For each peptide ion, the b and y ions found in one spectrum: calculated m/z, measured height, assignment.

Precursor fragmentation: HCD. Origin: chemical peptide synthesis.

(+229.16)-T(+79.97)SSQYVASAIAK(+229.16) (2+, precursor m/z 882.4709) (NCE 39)
376.276 95 y1
411.184 19 b1
447.313 100 y2
560.397 40 y3
585.248 3 b3
631.434 32 y4
713.307 10 b4
718.466 50 y5
789.503 65 y6
876.370 15 b5
888.572 29 y7
975.439 5 b6
1051.635 16 y8
1179.693 3 y9
1266.725 4 y10
1353.758 10 y11

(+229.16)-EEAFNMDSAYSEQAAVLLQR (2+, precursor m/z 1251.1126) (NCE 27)
175.119 21 y1
303.178 20 y2
359.213 28 b1
416.262 31 y3
488.255 41 b2
529.346 44 y4
559.292 36 b3
628.414 24 y5
699.451 10 y6
706.361 38 b4
820.404 24 b5
898.547 24 y8
951.444 31 b6
1027.589 10 y9
1066.471 100 b7
1114.621 26 y10
1224.540 14 b9
1277.685 16 y11
1348.722 11 y12
1387.604 17 b10
1435.754 64 y13
1550.781 12 y14
1795.864 11 y16

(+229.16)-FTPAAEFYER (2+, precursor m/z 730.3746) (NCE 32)
175.119 66 y1
304.162 4 y2
377.239 65 b1
467.225 5 y3
478.286 70 b2
491.735 2 y8^2
542.259 2 y9^2
614.293 44 y4
646.376 17 b4
717.413 26 b5
743.336 5 y5
814.373 7 y6
846.456 75 b6
885.410 8 y7
982.463 100 y8
993.524 40 b7
1083.510 52 y9
1156.588 16 b8
1285.630 26 b9

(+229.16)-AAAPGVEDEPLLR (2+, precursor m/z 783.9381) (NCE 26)
175.119 21 y1
288.203 2 y2
301.207 21 b1
372.244 31 b2
443.282 87 b3
498.340 58 y4
540.334 2 b4
562.801 3 y10^2
597.356 2 b5
598.320 2 y11^2
627.382 100 y5
696.424 8 b6
742.409 12 y6
825.467 12 b7
871.452 5 y7
940.494 87 b8
970.520 1 y8
1027.542 5 y9
1069.536 43 b9
1124.595 69 y10
1195.632 15 y11
1266.669 18 y12
1279.673 6 b11
1392.757 9 b12

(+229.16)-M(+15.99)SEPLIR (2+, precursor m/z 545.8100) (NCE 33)
175.119 100 y1
288.203 6 y2
377.206 10 b1
464.238 2 b2
498.340 72 y4
593.280 35 b3
627.382 20 y5
714.414 23 y6
803.417 24 b5
916.501 10 b6

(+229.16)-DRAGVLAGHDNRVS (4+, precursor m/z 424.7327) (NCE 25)
364.178 22 y6^2
369.547 28 b9^3
392.688 6 y7^2
407.889 28 b10^3
421.258 11 b6^2
456.777 11 b7^2
475.262 22 y4
485.288 100 b8^2
590.289 44 y5

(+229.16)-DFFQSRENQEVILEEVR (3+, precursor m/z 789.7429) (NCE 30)
175.119 36 y1
274.187 100 y2
345.197 21 b1
403.230 17 y3
492.266 8 b2
505.766 7 b6^2
532.273 7 y4
570.288 4 b7^2
627.309 6 b8^2
639.334 10 b3
645.357 12 y5
691.339 5 b9^2
755.860 36 b10^2
757.402 4 y12^2
758.441 17 y6
767.393 12 b4
805.394 40 b11^2
854.425 3 b5
857.509 16 y7
861.936 40 b12^2
864.947 4 y14^2
918.478 23 b13^2
938.482 5 y15^2
982.999 37 b14^2
986.552 8 y8
1012.016 22 y16^2
1047.521 63 b15^2
1097.055 8 b16^2
1228.653 4 y10
1357.696 3 y11

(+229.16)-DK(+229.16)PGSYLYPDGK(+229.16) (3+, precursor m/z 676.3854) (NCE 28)
323.192 29 y4^2
345.197 7 b1
351.731 6 b2^2
376.276 2 y1
404.724 9 y5^2
428.768 1 b4^2
433.297 29 y2
472.284 6 b5^2
548.324 9 y3
553.816 26 b6^2
610.358 75 b7^2
645.377 77 y4
663.351 1 y10^2
691.890 100 b8^2
702.455 2 b2
797.930 12 b10^2
808.440 12 y5
841.980 4 y11^2
921.524 2 y6
1106.625 1 b6
1219.709 3 b7
1382.772 3 b8